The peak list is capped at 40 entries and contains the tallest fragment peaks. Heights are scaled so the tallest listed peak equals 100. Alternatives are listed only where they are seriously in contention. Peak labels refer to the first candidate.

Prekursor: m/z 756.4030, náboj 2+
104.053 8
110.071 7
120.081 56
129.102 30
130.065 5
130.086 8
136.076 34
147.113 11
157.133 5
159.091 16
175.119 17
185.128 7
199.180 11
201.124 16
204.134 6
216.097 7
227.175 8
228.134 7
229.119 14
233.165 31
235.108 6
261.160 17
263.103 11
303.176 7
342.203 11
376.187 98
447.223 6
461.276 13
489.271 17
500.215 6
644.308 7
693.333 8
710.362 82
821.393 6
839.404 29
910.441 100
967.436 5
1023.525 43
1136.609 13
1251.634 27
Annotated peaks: y(1) 175.119; y(2) 303.176; y(5) 710.362; y(6) 839.404; y(7) 910.441; y(8) 1023.525; y(9) 1136.609; y(10) 1251.634; b(2) 261.160; b(3) 376.187; b(4) 489.271; y(5)-NH3 693.333; y(6)-H2O 821.393; a(2) 233.165; a(4) 461.276; internal IA-CO 157.133; internal IA 185.128; internal LI-CO 199.180; internal DL-CO 201.124; internal LI 227.175; internal DL 229.119; internal FD-CO 235.108; internal FD 263.103; internal DLI 342.203; imm. F 120.081; imm. Y 136.076
Possible identities:
* IFDLIAEPYFQR (high)
Mods: none
Chemical formula: C73H106N16O19
Monoisotopic mass: 1510.7820 Da
Bond coverage: 8 of 11
Neutral mass: 1510.791 Da
Stretches of unproven order: I1-F2, P8-F10

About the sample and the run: Organism: Maribacter sp. MAR_2009_72. Sample details: strain: MAR_2009_72 (DSM 29384); material: cells; medium: HaHa_100V with 0.3 g/L casamino acids; treatment: galactose; dose: 2 g/L; time: harvest at OD600 0.25. Enzymatic digestion was performed using trypsin. The instrument was Q Exactive HF, and the fragmentation method was HCD.